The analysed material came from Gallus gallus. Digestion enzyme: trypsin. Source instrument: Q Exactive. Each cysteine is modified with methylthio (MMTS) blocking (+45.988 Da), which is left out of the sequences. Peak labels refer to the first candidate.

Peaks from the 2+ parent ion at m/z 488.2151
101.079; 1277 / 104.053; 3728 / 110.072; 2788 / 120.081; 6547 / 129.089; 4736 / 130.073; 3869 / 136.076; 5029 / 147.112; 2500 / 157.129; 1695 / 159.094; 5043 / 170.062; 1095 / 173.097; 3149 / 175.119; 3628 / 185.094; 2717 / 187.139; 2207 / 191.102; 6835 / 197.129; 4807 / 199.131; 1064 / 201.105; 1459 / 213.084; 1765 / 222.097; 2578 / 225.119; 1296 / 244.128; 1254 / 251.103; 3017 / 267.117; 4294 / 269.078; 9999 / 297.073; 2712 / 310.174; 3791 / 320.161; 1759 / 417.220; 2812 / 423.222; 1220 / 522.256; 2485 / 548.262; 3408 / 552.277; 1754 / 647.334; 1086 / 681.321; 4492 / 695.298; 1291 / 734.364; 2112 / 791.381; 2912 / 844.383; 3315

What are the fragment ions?
y1 +R 175.12, y4 +EFT 552.28, y5 +E 681.32, y6 +Y 844.38, a2 267.12, imm(M) 104.05, imm(F) 120.08, imm(Y) 136.08

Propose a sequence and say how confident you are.
MYEEFTR, 0.98